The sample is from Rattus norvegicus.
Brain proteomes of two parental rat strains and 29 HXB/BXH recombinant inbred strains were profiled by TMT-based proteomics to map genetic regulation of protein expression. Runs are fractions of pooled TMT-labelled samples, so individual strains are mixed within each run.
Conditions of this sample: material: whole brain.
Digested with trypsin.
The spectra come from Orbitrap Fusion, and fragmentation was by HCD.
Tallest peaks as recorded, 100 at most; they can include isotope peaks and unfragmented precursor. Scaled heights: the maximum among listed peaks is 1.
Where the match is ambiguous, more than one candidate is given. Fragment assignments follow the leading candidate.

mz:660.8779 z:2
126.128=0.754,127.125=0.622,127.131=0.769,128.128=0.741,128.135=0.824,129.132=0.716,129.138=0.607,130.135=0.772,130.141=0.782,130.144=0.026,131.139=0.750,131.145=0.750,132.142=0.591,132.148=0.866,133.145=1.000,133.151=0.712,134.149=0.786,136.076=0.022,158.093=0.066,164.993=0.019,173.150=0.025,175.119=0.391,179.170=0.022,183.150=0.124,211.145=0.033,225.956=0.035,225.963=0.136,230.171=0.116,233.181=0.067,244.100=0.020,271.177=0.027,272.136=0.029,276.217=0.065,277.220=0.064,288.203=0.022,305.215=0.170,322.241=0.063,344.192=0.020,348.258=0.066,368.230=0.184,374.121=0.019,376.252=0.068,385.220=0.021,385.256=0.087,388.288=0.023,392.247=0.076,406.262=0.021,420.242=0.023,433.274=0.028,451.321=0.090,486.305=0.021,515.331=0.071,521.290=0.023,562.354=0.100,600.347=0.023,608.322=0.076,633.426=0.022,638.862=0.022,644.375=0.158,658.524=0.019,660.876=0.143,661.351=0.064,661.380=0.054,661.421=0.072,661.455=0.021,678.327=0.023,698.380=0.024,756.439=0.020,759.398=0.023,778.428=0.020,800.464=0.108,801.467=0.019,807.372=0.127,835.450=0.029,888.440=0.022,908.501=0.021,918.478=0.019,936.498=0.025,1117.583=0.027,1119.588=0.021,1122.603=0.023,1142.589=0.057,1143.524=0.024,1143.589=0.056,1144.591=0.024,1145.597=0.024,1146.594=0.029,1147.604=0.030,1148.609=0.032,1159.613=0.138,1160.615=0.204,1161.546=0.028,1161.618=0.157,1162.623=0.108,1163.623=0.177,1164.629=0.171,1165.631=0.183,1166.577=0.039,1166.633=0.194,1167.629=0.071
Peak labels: 126.128 = reporter, 127.125 = reporter, 127.131 = reporter, 128.128 = reporter, 128.135 = reporter, 129.132 = reporter, 129.138 = reporter, 130.135 = reporter, 130.141 = reporter, 130.144 = reporter, 131.139 = reporter, 131.145 = reporter, 132.142 = reporter, 132.148 = reporter, 133.145 = reporter, 133.151 = reporter, 134.149 = reporter, 158.093 = y1-NH3, 175.119 = y1, 271.177 = y2-NH3, 288.203 = y2, 305.215 = intact tag, 368.230 = y3-NH3, 385.256 = y3, 392.247 = b1, 486.305 = y4, 521.290 = b2, 600.347 = y6, 608.322 = b3, 660.876 = precursor++, 661.380 = precursor++ isotope, 778.428 = b5, 800.464 = y8, 801.467 = y8 isotope, 835.450 = b6, 908.501 = a7, 918.478 = b7-H2O, 936.498 = b7
Proposed peptide: [TMTpro]-SESIGGTPIR
Estimated confidence: 0.99
Molecular formula: C50[13C]7H98N14[15N]2O19
Theoretical neutral mass: 1319.7370 Da
Error: +3.2 ppm
Matched intensity: 78%
Cleavages seen: 9 of 9
Protein match: protein-tyrosine-phosphatase (Ptprd, A0A8I6AEM0)
Observed mass: 1319.741 Da
Stretches of unproven order: none